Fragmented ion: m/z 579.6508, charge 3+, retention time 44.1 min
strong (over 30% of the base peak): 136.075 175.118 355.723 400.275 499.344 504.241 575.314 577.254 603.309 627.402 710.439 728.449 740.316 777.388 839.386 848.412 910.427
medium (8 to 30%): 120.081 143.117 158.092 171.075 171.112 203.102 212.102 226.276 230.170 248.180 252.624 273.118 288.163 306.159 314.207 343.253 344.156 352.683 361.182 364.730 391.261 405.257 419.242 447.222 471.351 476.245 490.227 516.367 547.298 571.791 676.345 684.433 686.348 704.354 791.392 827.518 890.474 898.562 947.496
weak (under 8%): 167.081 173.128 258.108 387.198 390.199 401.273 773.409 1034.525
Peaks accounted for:
175.118 → y1
361.182 → y3
490.227 → y4
577.254 → y5
740.316 → y6
839.386 → y7
910.427 → y8
343.253 → b1
400.275 → b2
499.344 → b3
627.402 → b4
728.449 → b5
827.518 → b6
898.562 → b7
158.092 → y1-NH3
273.118 → y2-NH3
344.156 → y3-NH3
710.439 → b5-H2O
471.351 → a3
143.117 → VA-CO internal
171.112 → VA internal
136.075 → imm. Y
230.170 → cleaved tag
Peptide call: [TMT6plex]-LGVQTVAVYSEADR [99%]
Modified residues: a TMT 6/10/11-plex tag on the N-terminus
Elemental formula: C73[13C]4H126N19[15N]O25
Theoretical neutral mass: 1735.9308 Da
Precursor error: -0.1 ppm
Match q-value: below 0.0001
Protein's organism: Homo sapiens
Observed mass: 1735.931 Da
Residues whose order the peaks leave open: A12-D13

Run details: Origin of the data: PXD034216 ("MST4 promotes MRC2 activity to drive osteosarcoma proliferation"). The sample analysed here came from Homo sapiens. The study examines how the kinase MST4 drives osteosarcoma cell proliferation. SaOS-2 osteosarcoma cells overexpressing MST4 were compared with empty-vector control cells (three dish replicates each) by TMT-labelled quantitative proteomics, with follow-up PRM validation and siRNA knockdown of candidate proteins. Sample details: strain: SaOS-2; material: osteosarcoma cells; tmt mix: MST4 overexpression and empty vector control, three replicates each. Protease used: trypsin. Spectra were acquired by HCD fragmentation; the instrument was Orbitrap Fusion.